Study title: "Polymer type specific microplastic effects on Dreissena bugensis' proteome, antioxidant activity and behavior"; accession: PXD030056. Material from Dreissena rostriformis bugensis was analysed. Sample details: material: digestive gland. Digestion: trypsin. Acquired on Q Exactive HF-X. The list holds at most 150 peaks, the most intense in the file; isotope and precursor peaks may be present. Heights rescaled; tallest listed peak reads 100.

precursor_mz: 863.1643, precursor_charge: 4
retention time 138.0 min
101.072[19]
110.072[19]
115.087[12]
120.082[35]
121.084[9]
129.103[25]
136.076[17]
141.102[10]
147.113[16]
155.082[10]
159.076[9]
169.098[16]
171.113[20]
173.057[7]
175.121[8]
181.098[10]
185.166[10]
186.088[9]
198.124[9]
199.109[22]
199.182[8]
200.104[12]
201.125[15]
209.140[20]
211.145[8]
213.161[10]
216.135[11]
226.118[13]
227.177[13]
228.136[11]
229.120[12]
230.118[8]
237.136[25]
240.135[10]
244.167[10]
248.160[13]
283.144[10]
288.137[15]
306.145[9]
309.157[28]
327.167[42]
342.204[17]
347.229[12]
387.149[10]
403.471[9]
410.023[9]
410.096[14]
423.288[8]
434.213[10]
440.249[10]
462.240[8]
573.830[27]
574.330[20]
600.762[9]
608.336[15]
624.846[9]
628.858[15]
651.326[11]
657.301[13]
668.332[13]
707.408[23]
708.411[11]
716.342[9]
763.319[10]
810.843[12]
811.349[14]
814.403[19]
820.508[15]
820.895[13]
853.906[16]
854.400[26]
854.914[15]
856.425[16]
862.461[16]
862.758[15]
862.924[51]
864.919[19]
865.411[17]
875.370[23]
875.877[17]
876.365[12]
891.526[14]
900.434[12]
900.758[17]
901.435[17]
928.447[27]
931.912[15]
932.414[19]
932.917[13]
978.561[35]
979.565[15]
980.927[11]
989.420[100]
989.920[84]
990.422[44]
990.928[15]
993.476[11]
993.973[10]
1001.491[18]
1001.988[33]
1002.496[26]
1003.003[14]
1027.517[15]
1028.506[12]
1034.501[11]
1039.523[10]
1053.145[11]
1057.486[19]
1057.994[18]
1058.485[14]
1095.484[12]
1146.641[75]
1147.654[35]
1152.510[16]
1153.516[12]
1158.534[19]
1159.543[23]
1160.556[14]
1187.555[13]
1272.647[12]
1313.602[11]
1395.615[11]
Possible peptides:
1. KQGSVSDNSC[Carbamidomethyl]HLFC[Carbamidomethyl]ELDPTQPASAIVNFVTK 99%
Theoretical neutral mass: 3448.6391 Da; Matched intensity: 45%; Measured neutral mass: 3448.628 Da; Stretches of unproven order: K1-H11, F13-C14, P18-Q20, P21-A22, N27-F28
Fragment ions: 101.072: immonium Q | 110.072: immonium H | 120.082: immonium F | 121.084: immonium F 13C | 129.103: y1-H2O | 147.113: y1 | 240.135: b2-NH3 | 248.160: y2 | 309.157: internal PTQ-H2O | 327.167: internal PTQ | 347.229: y3 | 440.249: internal PASAI | 573.830: y11²⁺ | 574.330: y11²⁺ 13C | 600.762: b11²⁺ | 608.336: y5 | 628.858: y12-H2O²⁺ | 657.301: b12²⁺ | 707.408: y6 | 708.411: y6 13C | 810.843: b14²⁺ | 811.349: b14²⁺ 13C | 820.508: y7 | 875.370: b15²⁺ | 875.877: b15²⁺ 13C | 891.526: y8 | 931.912: b16²⁺ | 932.414: b16²⁺ 13C | 932.917: b16²⁺ 13C2 | 978.561: y9 | 979.565: y9 13C | 980.927: b17-NH3²⁺ | 989.420: b17²⁺ | 989.920: b17²⁺ 13C | 990.422: b17²⁺ 13C2 | 990.928: b17²⁺ 13C3 | 1146.641: y11 | 1147.654: y11 13C | 1152.510: b20²⁺ | 1313.602: b12